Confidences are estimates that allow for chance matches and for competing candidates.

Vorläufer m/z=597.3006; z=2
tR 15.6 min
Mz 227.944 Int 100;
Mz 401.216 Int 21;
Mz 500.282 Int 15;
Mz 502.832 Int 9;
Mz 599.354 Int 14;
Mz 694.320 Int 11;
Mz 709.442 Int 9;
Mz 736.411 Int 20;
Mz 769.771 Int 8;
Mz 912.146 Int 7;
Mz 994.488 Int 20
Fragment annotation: 401.216 is y3 | 736.411 is y6 | 994.488 is y8 | 500.282 is y4 | 599.354 is y5 | 694.320 is b6
Peptide matches:
1. AQEEHVVPER, 0.99
Mods: none; Monoisotopic mass: 1192.5836 Da; Mass error: +2.5 ppm; Share of listed intensity explained: 43%; Neutral mass: 1192.587 Da; Order taken from the database: A1-Q2, P8-R10

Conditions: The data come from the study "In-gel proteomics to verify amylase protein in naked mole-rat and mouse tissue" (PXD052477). The study covers Mus musculus and Heterocephalus glaber. Experimental condition: extract: in-gel tryptic digest. The sample was digested using trypsin. Tandem mass spectra were obtained on Orbitrap Exploris 480 by means of HCD fragmentation.